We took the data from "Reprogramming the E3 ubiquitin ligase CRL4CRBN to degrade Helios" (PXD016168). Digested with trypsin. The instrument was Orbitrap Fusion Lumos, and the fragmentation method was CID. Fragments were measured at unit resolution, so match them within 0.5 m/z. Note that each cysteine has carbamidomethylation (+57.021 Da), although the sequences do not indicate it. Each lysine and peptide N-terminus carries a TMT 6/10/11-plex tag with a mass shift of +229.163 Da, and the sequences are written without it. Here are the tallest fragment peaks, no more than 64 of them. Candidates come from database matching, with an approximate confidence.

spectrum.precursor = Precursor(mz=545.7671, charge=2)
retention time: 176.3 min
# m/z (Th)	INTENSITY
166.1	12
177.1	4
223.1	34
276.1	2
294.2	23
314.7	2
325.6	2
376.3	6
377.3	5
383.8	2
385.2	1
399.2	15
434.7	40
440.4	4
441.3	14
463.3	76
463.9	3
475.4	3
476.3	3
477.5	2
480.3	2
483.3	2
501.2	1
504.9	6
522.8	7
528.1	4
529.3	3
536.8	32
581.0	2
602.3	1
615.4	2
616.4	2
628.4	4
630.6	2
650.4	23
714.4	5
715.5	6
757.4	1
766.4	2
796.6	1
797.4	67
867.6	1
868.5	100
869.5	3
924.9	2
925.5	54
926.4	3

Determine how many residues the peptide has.
Peptide length = 7 residues.

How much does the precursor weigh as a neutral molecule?
Mass (neutral) 1089.520 Da, computed as (m/z − 1.00728) × 2.

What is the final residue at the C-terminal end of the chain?
Phenylalanine (F)

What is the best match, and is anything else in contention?
M(+15.99)CLFAGF (confidence 99%)

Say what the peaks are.
y1+ (166.1) | y2+ (223.1) | y3-H2O+ (276.1) | y3+ (294.2) | b1+ (377.3) | y4+ (441.3) | parent-H2O++ (536.8) | b3+ (650.4) | y6+ (714.4) | b4+ (797.4) | b5+ (868.5) | b5+ 13C (869.5) | b6+ (925.5) | b6+ 13C (926.4)

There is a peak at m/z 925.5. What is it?
Ion: b6+. m/z: 925.5. Corresponds to the first 6 residues (MCLFAG), charge 1+.

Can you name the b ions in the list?
b1, b3, b4, b5 and b6.